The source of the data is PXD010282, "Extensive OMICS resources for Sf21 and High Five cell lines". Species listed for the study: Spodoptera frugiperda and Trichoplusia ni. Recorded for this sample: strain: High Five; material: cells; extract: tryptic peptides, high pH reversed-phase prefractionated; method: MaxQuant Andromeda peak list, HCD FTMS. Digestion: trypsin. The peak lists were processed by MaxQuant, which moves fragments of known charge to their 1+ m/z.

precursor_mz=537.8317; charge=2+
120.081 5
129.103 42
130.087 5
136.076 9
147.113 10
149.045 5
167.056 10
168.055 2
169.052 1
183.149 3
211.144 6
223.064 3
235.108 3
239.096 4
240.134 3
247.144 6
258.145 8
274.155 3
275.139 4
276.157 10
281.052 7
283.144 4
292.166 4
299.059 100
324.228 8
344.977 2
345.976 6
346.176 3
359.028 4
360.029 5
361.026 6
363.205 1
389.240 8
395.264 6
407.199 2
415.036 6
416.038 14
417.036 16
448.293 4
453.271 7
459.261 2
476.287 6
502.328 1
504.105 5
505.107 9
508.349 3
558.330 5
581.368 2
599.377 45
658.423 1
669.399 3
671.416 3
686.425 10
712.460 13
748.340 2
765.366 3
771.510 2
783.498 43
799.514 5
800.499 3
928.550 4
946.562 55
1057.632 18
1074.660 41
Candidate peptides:
#1 KYALPLIEK (confidence 0.99)
Modifications: none; Error: +0.3 ppm; Intensity explained: 59%; Backbone bonds with an ion: 8 of 8; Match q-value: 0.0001; From protein: NADH-cytochrome b5 reductase (LOC113508463, A0A7E5X2B7); Position in protein: 62-70; Order not fixed by the main ion series: none
Assigned peaks:
  129.10 y1-H2O
  130.09 y1-NH3
  136.08 immonium Y
  147.11 y1
  183.15 LP-CO internal
  211.14 LP internal
  235.11 YA internal
  258.15 y2-H2O
  274.16 b2-H2O
  275.14 b2-NH3
  276.16 y2
  292.17 b2
  324.23 LPL internal
  346.18 b3-NH3
  363.21 b3
  389.24 y3
  395.26 ALPL internal
  448.29 a4
  453.27 PLIE internal
  459.26 b4-NH3
  476.29 b4
  502.33 y4
  581.37 y5-H2O
  599.38 y5
  669.40 b6-NH3
  686.43 b6
  712.46 y6
  771.51 a7
  783.50 y7
  799.51 b7
  928.55 b8
  946.56 y8
  1074.66 p